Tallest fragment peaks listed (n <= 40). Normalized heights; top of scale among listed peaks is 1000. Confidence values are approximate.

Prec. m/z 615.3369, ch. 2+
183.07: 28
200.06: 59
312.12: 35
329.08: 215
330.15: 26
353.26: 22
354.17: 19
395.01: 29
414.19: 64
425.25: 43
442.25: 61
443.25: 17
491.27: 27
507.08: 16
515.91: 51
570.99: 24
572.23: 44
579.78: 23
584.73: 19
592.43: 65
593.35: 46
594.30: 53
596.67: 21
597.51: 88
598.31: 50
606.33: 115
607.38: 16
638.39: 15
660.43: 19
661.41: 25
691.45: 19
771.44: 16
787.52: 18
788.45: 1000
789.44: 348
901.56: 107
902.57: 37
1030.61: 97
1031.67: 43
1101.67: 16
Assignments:
m/z 183.07: b2-NH3
m/z 200.06: b2
m/z 312.12: b3-NH3
m/z 329.08: b3
m/z 414.19: a4
m/z 425.25: b4-NH3
m/z 442.25: b4
m/z 443.25: b4 isotope
m/z 491.27: y4
m/z 515.91: y9(2+)
m/z 570.99: y10-H2O(2+)
m/z 579.78: y10(2+)
m/z 592.43: y5
m/z 606.33: prec-H2O(2+)
m/z 638.39: b6
m/z 771.44: y7-NH3
m/z 788.45: y7
m/z 789.44: y7 isotope
m/z 901.56: y8
m/z 902.57: y8 isotope
m/z 1030.61: y9
m/z 1031.67: y9 isotope
Leading candidate: AQEIPVTGMRK
Conf.: confident
Formula: C52H92N16O16S; Calculated monoisotopic mass: 1228.6598 Da; Precursor mass error: -0.4 ppm; Explained intensity: 82%; Bonds covered: 6 of 10; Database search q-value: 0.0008; Protein match: Dihydrolipoyllysine-residue acetyltransferase component of acetoin cleaving system (acoC, O31550); Location: 171-181; Taxon: Bacillus subtilis; Order not fixed by the main ion series: P5-V6, G8-K11

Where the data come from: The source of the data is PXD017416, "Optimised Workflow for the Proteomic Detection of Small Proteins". The sample was sourced from Bacillus subtilis subsp. subtilis str. 168. Recorded for this sample: strain: 168 trp+; material: cells; extract: Lys-C digest; method: LTQ Orbitrap Elite, CID. Fragmentation method: CID. Low-resolution MS/MS; allow 0.5 m/z on fragment masses.